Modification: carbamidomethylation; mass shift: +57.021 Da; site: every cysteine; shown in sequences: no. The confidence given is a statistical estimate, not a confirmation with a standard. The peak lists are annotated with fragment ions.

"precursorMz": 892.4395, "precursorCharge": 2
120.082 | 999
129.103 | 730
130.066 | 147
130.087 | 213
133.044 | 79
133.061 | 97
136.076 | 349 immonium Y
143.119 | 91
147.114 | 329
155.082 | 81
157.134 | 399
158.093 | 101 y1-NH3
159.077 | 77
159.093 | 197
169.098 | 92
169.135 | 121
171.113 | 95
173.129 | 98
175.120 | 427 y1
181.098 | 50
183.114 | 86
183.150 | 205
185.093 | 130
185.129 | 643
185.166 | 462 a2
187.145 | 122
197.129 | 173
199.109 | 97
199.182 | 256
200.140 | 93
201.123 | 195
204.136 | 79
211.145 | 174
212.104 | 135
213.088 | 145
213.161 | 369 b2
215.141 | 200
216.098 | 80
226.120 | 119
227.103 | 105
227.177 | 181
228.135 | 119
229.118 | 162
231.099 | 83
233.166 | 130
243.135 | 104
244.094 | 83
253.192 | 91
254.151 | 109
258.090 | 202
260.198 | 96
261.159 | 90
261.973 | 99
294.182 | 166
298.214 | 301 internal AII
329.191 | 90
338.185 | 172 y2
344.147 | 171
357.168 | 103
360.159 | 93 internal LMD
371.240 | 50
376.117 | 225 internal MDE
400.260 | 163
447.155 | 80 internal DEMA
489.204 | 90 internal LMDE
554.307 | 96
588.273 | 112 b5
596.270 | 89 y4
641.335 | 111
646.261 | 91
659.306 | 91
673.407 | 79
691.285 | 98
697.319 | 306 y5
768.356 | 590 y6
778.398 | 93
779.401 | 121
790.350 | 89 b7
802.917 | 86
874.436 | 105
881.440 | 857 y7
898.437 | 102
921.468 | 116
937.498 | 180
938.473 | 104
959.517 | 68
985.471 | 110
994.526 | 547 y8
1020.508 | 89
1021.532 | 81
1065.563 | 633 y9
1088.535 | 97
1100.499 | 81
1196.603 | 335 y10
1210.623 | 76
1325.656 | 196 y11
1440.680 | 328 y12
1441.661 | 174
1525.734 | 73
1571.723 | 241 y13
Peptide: VLMDEMAIIATEEYR, very high
Modifications: none; Intensity explained: 38%; Backbone bonds with an ion: 12 of 14; Observed mass: 1782.864 Da; Order not fixed by the main ion series: V1-L2

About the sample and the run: The sample was prepared from Arabidopsis thaliana. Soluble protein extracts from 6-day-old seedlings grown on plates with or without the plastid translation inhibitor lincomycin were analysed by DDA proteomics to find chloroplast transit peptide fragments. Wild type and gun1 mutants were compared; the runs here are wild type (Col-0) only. The sample: strain: Col-0; genotype: wild type; material: seedlings (cotyledons); treatment: none (no lincomycin); time: 6 days after sowing; extract: soluble protein fraction. Proteins were proteolysed with trypsin. The spectra were recorded on Q Exactive.